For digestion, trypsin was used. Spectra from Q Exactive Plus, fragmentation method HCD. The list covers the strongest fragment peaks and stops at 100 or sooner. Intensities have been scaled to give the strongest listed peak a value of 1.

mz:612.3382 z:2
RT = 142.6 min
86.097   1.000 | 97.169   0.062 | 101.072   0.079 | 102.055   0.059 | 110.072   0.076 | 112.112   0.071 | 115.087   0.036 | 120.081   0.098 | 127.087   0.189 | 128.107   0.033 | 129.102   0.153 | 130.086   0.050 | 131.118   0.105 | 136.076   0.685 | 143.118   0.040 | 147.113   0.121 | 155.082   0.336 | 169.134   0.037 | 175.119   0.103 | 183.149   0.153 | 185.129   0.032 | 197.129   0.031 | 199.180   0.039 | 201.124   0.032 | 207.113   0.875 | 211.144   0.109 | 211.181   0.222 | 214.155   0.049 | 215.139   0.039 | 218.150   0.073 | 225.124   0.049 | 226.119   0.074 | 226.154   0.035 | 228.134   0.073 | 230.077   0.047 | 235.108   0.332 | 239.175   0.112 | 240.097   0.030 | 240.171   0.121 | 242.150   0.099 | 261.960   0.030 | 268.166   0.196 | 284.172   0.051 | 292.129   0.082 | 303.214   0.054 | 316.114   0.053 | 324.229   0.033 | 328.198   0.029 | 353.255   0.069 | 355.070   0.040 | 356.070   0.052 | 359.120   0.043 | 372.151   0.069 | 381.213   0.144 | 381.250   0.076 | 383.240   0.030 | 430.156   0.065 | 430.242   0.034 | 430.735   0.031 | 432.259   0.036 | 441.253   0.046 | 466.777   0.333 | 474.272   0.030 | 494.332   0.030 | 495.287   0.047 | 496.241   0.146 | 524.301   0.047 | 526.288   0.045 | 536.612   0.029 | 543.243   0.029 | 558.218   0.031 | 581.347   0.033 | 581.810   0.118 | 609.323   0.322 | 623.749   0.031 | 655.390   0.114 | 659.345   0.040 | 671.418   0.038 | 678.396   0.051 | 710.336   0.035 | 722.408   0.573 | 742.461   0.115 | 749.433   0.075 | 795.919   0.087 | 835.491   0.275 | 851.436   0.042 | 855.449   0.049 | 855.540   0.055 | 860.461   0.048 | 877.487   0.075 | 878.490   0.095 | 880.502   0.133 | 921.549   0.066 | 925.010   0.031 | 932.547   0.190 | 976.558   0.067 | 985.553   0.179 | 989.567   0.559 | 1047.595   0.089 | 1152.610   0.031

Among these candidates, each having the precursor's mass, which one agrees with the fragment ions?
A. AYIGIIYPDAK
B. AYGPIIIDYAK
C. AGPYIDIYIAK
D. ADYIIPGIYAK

Select B (AYGPIIIDYAK). The b and y ions that match come to 6 for A, 13 for B, 6 for C and 4 for D.

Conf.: 0.99
Assigned peaks:
imm(L/I)	86.097
GP-CO internal	127.087
y1-H2O	129.102
y1-NH3	130.086
imm(Y)	136.076
y1	147.113
GP internal	155.082
PI-CO internal	183.149
y2-NH3	201.124
a2	207.113
PI internal	211.144
y2	218.150
b2	235.108
GPI internal	268.166
b3	292.129
PII internal	324.229
y3	381.213
GPII internal	381.250
y8++	466.777
y9++	495.287
y4	496.241
y5	609.323
y6	722.408
y7	835.491
y8	932.547
y9	989.567
Further peaks fit a co-eluting peptide: IQNDEAIAVQAFVEKR, 3+, precursor 611.00. Ions: y1 175.119, b2 242.150, y2 303.214, y3 432.259, y5 678.396, y6 749.433, y7 877.487, y8 976.558, y9 1047.595